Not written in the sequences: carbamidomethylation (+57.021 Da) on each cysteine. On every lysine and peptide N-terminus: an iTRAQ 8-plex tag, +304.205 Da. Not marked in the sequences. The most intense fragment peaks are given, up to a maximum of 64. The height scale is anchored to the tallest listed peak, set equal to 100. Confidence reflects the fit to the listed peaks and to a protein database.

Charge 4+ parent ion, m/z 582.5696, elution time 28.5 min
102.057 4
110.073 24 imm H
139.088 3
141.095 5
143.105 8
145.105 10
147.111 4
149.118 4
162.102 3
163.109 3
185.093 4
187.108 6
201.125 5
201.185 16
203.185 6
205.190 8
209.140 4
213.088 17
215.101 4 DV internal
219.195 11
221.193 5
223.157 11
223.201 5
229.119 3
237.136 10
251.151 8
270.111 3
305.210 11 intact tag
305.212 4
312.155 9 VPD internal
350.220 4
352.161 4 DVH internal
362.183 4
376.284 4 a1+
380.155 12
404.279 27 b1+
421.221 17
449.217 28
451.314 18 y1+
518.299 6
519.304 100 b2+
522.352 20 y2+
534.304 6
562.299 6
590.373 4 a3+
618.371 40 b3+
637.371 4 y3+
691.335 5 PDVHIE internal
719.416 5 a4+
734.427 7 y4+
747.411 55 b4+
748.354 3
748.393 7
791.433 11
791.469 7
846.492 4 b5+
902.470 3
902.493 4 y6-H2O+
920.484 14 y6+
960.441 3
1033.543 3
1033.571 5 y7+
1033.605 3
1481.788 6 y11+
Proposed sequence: VDVEVPDVHIEGPDAK
Confidence: 99%
Calculated monoisotopic mass: 2326.2630 Da
Precursor error: -5.9 ppm
Cleavages seen: 11 of 15
Organism: Felis catus
Neutral mass: 2326.249 Da

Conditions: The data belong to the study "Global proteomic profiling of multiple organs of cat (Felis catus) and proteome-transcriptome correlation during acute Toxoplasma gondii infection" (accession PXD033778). The sample analysed here came from Felis catus. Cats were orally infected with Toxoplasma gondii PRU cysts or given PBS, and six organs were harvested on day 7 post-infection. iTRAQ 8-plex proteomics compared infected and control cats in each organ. Recorded for this sample: time: 7 days post-infection. The peptides come from proteins digested with trypsin. Acquisition instrument: TripleTOF 5600.